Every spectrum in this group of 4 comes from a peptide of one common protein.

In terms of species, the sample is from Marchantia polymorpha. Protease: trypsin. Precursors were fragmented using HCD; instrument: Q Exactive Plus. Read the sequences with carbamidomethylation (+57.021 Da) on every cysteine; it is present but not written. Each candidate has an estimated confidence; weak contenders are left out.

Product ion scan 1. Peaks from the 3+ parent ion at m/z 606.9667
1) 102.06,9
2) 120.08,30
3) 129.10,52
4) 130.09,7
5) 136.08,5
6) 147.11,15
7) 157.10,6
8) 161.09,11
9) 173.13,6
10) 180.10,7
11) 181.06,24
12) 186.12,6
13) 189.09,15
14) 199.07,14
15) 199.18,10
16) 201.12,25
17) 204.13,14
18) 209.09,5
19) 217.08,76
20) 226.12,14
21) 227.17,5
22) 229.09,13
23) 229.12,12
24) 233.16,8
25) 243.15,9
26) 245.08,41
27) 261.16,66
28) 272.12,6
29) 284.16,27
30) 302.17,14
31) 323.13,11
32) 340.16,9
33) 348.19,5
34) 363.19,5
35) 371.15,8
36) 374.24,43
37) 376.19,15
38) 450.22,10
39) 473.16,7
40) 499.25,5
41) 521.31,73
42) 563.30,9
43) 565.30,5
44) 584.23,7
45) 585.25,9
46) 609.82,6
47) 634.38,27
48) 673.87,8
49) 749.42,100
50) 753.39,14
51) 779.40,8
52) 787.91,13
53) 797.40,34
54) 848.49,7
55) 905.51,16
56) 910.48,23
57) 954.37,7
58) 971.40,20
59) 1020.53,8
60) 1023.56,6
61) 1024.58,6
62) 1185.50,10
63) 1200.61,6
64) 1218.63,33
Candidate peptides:
- DENNKPTDGVDIFLGGK | confident, 99%
Interpreted peaks: y(1) (147.11); y(2) (204.13); y(3) (261.16); y(4) (374.24); y(5) (521.31); y(6) (634.38); y(7) (749.42); y(8) (848.49); y(9) (905.51); y(10) (1020.53); y(12) (1218.63); y(12)++ (609.82); y(13)++ (673.87); y(15)++ (787.91); b(2) (245.08); b(4) (473.16); b(9) (971.40); b(11) (1185.50); y(1)-H2O (129.10); y(1)-NH3 (130.09); y(2)-H2O (186.12); y(3)-H2O (243.15); y(15)-NH3++ (779.40); b(5)-NH3 (584.23); b(9)-NH3 (954.37); a(2) (217.08); int. GV (157.10); int. DI-CO (201.12); int. NN (229.09); int. DI (229.12); int. DGV (272.12); int. PTDG (371.15); int. DIF (376.19); int. PTDGVD (585.25); imm(E) (102.06); imm(F) (120.08)
Likely co-fragmented peptide: TSILYALSTDK [z=2] - b(2) (189.09); b(3) (302.17); y(3) (363.19); y(4) (450.22); y(5) (563.30); y(7) (797.40); y(8) (910.48)

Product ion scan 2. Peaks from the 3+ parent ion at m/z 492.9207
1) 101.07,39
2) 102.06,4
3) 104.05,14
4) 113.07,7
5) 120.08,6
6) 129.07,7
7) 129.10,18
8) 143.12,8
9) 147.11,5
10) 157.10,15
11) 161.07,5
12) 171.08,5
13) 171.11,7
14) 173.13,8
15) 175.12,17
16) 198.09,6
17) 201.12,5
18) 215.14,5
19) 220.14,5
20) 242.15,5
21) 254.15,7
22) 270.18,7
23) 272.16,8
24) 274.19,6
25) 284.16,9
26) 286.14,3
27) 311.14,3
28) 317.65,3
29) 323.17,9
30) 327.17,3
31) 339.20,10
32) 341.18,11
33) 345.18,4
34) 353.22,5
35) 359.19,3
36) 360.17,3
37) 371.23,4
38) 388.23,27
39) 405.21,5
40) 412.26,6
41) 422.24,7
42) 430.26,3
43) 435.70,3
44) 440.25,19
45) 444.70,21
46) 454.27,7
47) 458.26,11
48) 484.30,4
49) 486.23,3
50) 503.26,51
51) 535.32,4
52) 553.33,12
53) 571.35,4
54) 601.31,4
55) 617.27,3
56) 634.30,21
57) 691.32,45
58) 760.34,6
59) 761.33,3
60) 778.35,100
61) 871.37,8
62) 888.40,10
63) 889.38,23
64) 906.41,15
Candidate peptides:
- VGLTSIQSGMDNVR | confident, 99%
Interpreted peaks: y(1) (175.12); y(2) (274.19); y(3) (388.23); y(4) (503.26); y(5) (634.30); y(5)++ (317.65); y(6) (691.32); y(7) (778.35); y(8) (906.41); b(2) (157.10); b(3) (270.18); b(4) (371.23); b(5) (458.26); b(6) (571.35); y(4)-NH3 (486.23); y(5)-NH3 (617.27); y(7)-H2O (760.34); y(7)-NH3 (761.33); y(8)-H2O (888.40); y(8)-NH3 (889.38); y(8)-H2O++ (444.70); b(4)-H2O (353.22); b(5)-H2O (440.25); b(6)-H2O (553.33); a(2) (129.10); a(5) (430.26); int. GL-CO (143.12); int. GL (171.11); int. SI-CO (173.13); int. SI (201.12); int. LT (215.14); int. IQ (242.15); int. GLTS (359.19); imm(Q) (101.07); imm(M) (104.05)

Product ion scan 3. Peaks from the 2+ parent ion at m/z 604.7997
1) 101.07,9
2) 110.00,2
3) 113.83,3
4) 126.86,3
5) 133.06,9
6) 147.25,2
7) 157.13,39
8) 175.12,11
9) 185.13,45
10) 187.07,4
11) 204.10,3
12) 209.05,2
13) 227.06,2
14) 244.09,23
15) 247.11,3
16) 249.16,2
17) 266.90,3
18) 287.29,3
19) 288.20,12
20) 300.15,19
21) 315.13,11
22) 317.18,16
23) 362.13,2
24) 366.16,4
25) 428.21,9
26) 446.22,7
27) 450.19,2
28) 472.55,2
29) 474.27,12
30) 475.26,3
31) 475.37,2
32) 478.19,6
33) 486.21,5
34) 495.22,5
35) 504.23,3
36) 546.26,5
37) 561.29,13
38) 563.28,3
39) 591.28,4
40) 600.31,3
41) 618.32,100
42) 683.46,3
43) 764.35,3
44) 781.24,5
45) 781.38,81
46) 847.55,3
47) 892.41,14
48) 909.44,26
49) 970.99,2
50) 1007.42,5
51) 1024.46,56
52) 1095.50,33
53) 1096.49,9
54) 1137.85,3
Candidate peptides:
- IADQYGSGELR | confident, 99%
Interpreted peaks: y(1) (175.12); y(2) (288.20); y(4) (474.27); y(5) (561.29); y(6) (618.32); y(7) (781.38); y(8) (909.44); y(9) (1024.46); y(10) (1095.50); b(2) (185.13); b(3) (300.15); b(4) (428.21); b(5) (591.28); y(6)-H2O (600.31); y(7)-NH3 (764.35); y(8)-NH3 (892.41); y(8)-H2O++ (446.22); y(9)-NH3++ (504.23); a(2) (157.13); a(5) (563.28); int. AD (187.07); int. DQ (244.09); int. ADQ (315.13); int. ADQY (478.19); imm(Q) (101.07)

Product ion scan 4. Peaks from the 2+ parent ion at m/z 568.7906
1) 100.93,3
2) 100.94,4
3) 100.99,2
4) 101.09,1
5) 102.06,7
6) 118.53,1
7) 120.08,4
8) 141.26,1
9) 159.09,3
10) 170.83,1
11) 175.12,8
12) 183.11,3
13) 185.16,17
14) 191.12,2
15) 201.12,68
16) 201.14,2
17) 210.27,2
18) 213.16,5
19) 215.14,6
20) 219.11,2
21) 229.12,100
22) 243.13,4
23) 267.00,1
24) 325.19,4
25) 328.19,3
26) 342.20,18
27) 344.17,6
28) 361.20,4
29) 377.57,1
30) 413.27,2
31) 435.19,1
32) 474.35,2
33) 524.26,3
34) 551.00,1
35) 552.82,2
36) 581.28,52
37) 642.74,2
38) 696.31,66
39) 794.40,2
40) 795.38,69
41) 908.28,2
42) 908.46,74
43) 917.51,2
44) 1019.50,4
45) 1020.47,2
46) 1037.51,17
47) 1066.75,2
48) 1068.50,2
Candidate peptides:
- VEIVDGYWR | confident, 99%
Interpreted peaks: y(1) (175.12); y(2) (361.20); y(3) (524.26); y(4) (581.28); y(5) (696.31); y(6) (795.38); y(7) (908.46); y(8) (1037.51); b(2) (229.12); b(3) (342.20); y(2)-NH3 (344.17); y(8)-H2O (1019.50); y(8)-NH3 (1020.47); a(2) (201.12); int. IV-CO (185.16); int. IV (213.16); int. EI-CO (215.14); int. EI (243.13); int. IVD (328.19); int. VDGY (435.19); imm(E) (102.06); imm(W) (159.09)

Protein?
Ferredoxin--nitrite reductase, chloroplastic (Mp_3g24720, A0AAF6B4F9).

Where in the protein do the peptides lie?
VEIVDGYWR (89-97), VGLTSIQSGMDNVR (228-241), IADQYGSGELR (449-459), DENNKPTDGVDIFLGGK (564-580).

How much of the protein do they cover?
8% of the protein: 51 of 618 residues.